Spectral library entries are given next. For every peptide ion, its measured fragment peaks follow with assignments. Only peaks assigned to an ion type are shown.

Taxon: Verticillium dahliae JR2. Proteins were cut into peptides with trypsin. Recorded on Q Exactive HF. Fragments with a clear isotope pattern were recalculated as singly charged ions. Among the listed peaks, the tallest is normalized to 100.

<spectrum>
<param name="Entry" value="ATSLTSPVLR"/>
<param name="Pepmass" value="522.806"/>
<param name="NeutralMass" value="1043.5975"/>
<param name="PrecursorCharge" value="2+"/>
<mz>74.061 86.097 145.097 155.081 169.133 173.092 173.129 175.119 197.128 201.124 215.139 242.114 260.124 284.160 355.198 484.324 571.357 672.405 785.484 854.506 872.523</mz>
<rel>3 79 33 15 27 31 26 18 13 16 29 35 5 12 3 34 45 100 17 26 49</rel>
<ann>"imm T" "imm L/I" "a2" "b2-H2O" "int(PV-CO)" "b2" "int(SL-CO)" "y1" "int(PV)" "int(SL)" "int(LT)" "b3-H2O" "b3" "int(SPV)" "b4-H2O" "y4" "y5" "y6" "y7" "y8-H2O" "y8"</ann>
</spectrum>
Estimated confidence: 0.99

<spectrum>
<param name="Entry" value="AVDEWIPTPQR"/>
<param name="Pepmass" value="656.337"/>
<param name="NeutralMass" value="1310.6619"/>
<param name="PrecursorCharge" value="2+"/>
<mz>143.118 159.092 171.113 175.119 187.108 215.103 245.077 286.140 383.203 387.186 400.231 415.184 431.156 501.273 544.239 573.267 580.321 581.309 598.331 601.264 711.417 714.347 897.494 1026.536 1141.565</mz>
<rel>16 10 11 6 1 1 10 9 5 3 8 9 13 1 1 6 6 3 100 6 22 3 14 4 12</rel>
<ann>"a2" "imm W" "b2" "y1" "int(VD-CO)" "int(VD)" "int(DE)" "b3" "y3-NH3" "a4" "y3" "b4" "int(DEW)" "y4" "int(DEWI)" "a5" "y5-H2O" "y5-NH3" "y5" "b5" "y6" "b6" "y7" "y8" "y9"</ann>
</spectrum>
Estimated confidence: 0.99